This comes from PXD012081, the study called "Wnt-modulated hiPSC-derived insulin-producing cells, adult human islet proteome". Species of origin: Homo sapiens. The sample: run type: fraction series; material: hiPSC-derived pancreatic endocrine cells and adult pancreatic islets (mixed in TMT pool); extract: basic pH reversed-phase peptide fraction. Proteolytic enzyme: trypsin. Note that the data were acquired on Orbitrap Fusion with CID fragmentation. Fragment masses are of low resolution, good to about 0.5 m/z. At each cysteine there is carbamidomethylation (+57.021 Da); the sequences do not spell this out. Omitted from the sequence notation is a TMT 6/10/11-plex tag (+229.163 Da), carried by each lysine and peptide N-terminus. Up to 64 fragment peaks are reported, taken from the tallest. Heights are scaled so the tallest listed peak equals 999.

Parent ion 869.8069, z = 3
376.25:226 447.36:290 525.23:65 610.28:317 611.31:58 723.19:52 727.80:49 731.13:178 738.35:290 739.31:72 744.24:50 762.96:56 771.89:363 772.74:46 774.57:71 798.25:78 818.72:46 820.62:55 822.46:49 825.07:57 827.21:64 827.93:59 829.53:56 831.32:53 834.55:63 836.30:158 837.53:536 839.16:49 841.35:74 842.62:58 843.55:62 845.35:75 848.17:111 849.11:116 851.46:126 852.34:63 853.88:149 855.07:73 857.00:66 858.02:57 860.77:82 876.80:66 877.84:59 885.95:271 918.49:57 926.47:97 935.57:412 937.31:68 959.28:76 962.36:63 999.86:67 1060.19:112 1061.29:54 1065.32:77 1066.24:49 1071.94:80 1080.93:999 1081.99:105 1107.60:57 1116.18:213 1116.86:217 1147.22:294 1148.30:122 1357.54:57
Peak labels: y1 +K at 376.25; y2 +A at 447.36; y3 +Y at 610.28; y4 +Q at 738.35; y5 +V at 837.53; y11++ at 731.13; y12++ +S at 774.57; y13++ +T at 825.07; b5 at 744.24; b6 +S at 831.32; b7 +Q at 959.28; b11 at 1357.54; b13++ +NA at 771.89; b14++ +E at 836.30; b15++ +V at 885.95; b16++ +V at 935.57; b18++ +QY at 1080.93; b19++ +A at 1116.86; y6-H2O at 918.49; b3-H2O at 525.23; b16-H2O++ at 926.47; b18-H2O++ at 1071.94; y3 isotope at 611.31; y4 isotope at 739.31
Ranking: {"AIESNSQTSPLNAEVVQYAK": "99%"}
Error: +1.2 ppm; Bonds covered: 13 of 19; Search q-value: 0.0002; Protein's organism: Homo sapiens; Measured neutral mass: 2606.399 Da; Order taken from the database: A1-N5, P10-L11, N12-A13